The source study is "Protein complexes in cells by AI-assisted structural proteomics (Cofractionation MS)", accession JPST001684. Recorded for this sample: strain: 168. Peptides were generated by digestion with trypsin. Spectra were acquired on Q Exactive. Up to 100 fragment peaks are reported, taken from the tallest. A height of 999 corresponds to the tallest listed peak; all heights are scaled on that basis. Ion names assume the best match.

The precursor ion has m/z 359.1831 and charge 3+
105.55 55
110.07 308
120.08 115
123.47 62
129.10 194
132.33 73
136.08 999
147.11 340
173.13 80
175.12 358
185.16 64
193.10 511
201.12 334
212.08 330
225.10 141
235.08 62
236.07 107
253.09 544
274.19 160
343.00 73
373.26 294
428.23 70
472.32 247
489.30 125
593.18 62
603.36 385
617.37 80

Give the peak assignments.
y1 +R at 175.12, y2 +V at 274.19, y3 +V at 373.26, y4 +V at 472.32, y5 +M at 603.36, y7²⁺ +DH at 428.23, a2 at 193.10, int(DH-CO) at 225.10, int(DH) at 253.09, Imm-H at 110.07, Imm-Y at 136.08

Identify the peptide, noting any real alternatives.
GYDHMVVVR, 99%

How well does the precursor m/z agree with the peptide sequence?
Calc. m/z 359.1833, error -0.5 ppm.